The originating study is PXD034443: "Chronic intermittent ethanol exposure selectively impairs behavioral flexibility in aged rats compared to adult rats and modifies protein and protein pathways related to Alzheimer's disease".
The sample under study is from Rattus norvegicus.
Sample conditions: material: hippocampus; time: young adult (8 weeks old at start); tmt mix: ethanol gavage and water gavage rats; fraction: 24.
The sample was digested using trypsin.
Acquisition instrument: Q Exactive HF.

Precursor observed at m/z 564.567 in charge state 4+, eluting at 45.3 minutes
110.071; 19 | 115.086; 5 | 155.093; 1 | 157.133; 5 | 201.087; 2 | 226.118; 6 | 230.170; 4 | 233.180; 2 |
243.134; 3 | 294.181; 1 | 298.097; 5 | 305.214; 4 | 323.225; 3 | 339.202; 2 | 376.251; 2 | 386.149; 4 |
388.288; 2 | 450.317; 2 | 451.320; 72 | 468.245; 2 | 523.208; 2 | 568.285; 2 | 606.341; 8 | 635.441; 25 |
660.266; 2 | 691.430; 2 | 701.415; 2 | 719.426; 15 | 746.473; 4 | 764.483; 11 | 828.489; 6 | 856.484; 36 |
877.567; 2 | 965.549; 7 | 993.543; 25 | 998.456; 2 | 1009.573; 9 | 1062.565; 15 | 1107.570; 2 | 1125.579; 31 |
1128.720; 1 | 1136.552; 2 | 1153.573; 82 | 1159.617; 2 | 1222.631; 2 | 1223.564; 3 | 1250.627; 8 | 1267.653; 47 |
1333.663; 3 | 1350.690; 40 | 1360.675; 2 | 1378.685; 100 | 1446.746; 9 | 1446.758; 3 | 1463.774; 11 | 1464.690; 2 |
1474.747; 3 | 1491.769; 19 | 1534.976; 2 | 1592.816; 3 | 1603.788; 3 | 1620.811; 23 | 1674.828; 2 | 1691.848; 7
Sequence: [+304.2071]-AETLHHC[+57.0215]PQLEALK[+304.2071]
Certainty: 0.99
PTMs: a TMTpro tag on the N-terminus, carbamidomethylation on C7 and a TMTpro tag on K14
Molecular formula: C87[13C]14H165N23[15N]4O28S
Theoretical neutral mass: 2254.2389 Da
Matched intensity: 82%
Precursor neutral mass: 2254.239 Da
Annotation:
110.071 → imm. H
201.087 → int EA
226.118 → int PQ
243.134 → int LE
298.097 → int HC[+57.0215]
305.214 → tag ion
339.202 → int PQL
376.251 → b1
386.149 → int C[+57.0215]PQ
451.320 → y1
468.245 → int PQLE
523.208 → int HC[+57.0215]PQ
568.285 → b7-H2O²⁺
606.341 → b3
635.441 → y3
691.430 → a4
701.415 → b4-H2O
719.426 → b4
746.473 → y4-H2O
764.483 → y4
828.489 → a5
856.484 → b5
877.567 → y5
965.549 → a6
993.543 → b6
1125.579 → a7
1153.573 → b7
1222.631 → a8
1250.627 → b8
1350.690 → a9
1360.675 → b9-H2O
1378.685 → b9
1463.774 → a10
1474.747 → b10-NH3
1491.769 → b10
1592.816 → a11
1603.788 → b11-NH3
1620.811 → b11
1674.828 → b12-NH3
1691.848 → b12